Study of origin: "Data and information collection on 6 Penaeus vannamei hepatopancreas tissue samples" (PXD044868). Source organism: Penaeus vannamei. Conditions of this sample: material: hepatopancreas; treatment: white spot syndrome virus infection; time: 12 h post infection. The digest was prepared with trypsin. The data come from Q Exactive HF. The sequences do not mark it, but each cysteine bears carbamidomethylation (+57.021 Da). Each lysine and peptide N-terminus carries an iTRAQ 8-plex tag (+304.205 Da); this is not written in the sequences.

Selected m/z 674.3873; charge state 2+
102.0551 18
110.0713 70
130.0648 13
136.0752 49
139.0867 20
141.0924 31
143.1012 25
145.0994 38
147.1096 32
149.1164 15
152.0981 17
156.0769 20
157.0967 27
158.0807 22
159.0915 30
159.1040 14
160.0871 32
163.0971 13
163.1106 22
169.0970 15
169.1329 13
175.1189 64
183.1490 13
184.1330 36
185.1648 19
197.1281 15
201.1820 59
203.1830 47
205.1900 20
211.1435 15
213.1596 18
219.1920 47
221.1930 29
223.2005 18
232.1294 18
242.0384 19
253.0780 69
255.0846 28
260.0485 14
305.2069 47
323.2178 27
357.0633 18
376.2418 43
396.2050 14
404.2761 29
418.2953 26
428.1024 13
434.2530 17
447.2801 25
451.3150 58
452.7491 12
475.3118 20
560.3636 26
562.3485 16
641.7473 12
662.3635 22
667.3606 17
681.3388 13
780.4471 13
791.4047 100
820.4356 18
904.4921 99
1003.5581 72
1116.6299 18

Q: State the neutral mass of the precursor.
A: 1346.760 Da, which is the difference m/z − 1.00728 multiplied by 2.

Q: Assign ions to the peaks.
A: immonium E 102.0551; y3 232.1294; b1 434.2530; b3 662.3635; b4 791.4047; b5 904.4921; b6 1003.5581

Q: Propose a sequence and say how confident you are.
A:
#1 EIDEIVLVGG 0.99

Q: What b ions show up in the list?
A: b1, b3, b4, b5 and b6.

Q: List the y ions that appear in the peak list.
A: y3.